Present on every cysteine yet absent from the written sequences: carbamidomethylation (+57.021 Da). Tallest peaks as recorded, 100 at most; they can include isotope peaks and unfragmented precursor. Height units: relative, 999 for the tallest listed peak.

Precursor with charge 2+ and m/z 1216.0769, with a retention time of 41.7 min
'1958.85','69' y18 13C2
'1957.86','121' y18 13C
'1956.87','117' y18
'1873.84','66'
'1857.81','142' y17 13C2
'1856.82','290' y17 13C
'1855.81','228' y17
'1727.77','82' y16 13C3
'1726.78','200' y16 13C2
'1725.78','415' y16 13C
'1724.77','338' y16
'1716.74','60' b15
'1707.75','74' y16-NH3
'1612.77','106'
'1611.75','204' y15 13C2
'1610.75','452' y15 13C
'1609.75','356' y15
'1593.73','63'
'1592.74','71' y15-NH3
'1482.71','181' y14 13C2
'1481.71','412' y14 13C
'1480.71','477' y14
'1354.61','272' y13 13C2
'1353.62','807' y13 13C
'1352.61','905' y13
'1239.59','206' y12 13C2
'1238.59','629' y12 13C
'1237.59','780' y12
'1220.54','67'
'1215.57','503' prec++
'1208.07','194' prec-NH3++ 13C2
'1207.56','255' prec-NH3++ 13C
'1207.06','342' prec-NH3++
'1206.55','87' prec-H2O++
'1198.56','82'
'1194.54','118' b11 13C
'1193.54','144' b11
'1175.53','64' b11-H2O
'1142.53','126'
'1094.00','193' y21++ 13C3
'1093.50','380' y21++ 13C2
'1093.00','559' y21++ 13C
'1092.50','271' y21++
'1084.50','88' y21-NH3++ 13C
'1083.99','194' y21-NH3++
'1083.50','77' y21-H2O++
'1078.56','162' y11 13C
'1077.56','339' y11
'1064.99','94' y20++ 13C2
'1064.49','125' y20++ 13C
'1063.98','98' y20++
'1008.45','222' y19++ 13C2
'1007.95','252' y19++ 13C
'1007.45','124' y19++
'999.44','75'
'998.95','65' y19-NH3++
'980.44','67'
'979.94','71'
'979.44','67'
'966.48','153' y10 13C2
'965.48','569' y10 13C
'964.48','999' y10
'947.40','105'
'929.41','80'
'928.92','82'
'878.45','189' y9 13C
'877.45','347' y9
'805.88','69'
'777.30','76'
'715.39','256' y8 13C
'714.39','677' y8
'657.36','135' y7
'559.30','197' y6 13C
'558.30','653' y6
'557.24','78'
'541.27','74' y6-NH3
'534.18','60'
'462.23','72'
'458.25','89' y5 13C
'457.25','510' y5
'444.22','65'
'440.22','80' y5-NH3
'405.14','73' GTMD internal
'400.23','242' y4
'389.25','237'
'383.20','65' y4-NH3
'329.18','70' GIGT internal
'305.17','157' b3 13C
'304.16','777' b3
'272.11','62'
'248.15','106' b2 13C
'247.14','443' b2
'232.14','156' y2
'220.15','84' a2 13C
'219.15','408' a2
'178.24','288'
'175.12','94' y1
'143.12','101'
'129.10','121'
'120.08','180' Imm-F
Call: FVGIGTMDEKDCISYGVTGPAGR at M+1, probability 90%
PTMs: only the fixed ones; Molecular formula: C104H164N28O35S2; Intensity explained: 90%; Order not fixed by the main ion series: F1-V2, P20-A21

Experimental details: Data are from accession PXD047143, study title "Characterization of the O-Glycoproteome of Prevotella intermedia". Species: Prevotella intermedia ATCC 25611 = DSM 20706. Sample conditions: strain: ATCC 25611. The enzyme used for digestion was trypsin. Which instrument? Orbitrap Fusion Lumos.